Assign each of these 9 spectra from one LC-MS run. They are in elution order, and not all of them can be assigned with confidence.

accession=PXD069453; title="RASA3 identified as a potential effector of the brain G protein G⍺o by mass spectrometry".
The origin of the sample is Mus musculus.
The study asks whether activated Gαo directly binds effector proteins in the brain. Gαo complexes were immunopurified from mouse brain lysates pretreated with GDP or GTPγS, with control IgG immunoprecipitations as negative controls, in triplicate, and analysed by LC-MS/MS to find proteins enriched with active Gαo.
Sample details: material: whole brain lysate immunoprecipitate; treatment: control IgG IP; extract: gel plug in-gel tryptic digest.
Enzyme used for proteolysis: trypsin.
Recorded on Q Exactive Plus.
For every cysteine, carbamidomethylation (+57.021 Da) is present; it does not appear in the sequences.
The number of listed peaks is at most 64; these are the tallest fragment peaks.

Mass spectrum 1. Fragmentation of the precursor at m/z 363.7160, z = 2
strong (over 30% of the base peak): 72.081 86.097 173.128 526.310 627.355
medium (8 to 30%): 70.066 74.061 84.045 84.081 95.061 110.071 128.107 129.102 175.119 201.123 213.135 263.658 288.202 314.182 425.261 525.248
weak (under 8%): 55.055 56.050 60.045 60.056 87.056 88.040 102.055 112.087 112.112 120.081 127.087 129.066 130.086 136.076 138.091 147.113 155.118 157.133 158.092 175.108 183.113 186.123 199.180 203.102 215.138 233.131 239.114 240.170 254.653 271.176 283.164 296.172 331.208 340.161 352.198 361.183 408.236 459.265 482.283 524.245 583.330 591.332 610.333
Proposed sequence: LGPNGIR
Est. probability: 35%
Peaks accounted for: 70.066: immonium P; 86.097: immonium L/I; 87.056: immonium N; 112.087: immonium R-NH3; 158.092: y1-NH3; 175.119: y1; 240.170: a3; 271.176: y2-NH3; 288.202: y2; 459.265: y4

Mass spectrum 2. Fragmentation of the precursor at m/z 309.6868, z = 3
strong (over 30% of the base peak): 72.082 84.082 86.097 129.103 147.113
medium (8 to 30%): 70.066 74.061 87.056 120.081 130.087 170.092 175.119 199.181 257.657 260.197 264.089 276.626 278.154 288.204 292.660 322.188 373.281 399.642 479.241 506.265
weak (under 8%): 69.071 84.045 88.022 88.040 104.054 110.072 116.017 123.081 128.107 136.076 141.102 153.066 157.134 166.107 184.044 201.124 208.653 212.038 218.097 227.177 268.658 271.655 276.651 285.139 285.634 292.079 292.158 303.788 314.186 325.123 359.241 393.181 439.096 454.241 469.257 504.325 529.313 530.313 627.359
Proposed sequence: no reliable match

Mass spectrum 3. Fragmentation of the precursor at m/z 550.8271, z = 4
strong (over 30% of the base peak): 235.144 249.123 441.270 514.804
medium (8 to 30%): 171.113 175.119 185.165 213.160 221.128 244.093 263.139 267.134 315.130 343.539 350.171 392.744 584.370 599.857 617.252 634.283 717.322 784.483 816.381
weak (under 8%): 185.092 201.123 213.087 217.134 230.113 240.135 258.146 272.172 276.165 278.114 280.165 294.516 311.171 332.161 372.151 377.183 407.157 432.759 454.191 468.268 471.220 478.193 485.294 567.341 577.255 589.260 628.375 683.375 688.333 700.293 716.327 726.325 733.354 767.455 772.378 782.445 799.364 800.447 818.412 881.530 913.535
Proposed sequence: unidentified

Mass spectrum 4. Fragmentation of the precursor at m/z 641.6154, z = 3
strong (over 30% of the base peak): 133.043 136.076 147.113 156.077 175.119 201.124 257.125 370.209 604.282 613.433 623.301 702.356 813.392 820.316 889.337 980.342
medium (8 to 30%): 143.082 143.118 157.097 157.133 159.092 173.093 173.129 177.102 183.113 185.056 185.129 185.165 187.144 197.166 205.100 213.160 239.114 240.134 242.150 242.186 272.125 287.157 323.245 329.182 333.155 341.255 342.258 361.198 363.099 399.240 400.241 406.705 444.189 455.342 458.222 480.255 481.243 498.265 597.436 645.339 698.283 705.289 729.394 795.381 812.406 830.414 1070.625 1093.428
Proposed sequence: no reliable match

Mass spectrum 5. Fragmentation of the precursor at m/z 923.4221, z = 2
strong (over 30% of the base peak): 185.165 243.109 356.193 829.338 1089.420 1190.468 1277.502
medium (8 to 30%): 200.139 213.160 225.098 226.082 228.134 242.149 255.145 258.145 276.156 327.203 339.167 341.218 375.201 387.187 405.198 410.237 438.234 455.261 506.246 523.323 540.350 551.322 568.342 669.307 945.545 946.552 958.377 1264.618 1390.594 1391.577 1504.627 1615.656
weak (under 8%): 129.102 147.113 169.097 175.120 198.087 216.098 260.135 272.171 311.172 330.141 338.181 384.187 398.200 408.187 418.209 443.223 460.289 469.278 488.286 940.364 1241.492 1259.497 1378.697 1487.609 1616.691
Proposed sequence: no confident match

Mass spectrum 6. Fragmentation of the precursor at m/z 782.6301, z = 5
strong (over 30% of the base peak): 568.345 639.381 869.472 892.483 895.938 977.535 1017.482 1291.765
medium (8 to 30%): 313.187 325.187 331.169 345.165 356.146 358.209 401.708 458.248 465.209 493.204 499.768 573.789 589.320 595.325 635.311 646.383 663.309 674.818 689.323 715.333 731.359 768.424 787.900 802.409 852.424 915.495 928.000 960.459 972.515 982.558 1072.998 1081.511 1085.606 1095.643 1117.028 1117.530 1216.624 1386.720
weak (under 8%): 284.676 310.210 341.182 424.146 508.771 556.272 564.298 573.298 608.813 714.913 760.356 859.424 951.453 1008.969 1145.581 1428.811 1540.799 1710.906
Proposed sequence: not identified

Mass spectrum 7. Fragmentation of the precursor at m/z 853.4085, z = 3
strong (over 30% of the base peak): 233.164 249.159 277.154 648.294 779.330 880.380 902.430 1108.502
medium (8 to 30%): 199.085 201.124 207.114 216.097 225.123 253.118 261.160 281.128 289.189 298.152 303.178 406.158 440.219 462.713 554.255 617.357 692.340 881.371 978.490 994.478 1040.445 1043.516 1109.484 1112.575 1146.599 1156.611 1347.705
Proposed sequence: unassigned

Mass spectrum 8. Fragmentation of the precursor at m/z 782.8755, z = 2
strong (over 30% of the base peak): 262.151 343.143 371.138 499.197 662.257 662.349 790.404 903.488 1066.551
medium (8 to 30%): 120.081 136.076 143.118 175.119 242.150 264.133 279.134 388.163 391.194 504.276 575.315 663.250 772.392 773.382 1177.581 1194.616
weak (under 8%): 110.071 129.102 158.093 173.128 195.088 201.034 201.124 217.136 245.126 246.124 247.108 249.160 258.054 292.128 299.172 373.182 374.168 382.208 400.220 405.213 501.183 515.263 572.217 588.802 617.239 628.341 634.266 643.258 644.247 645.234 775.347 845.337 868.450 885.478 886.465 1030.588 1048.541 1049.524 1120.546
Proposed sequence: not identified

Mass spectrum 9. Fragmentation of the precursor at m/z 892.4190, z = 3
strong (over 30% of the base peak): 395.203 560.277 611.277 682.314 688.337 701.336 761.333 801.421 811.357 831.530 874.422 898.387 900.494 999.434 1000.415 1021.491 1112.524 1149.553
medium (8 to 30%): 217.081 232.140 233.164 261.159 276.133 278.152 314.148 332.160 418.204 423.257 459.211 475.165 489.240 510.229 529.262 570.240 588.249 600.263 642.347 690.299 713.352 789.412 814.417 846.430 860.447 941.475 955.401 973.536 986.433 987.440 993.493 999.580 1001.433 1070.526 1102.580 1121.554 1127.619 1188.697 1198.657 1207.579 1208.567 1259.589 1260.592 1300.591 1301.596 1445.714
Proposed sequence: no peptide assigned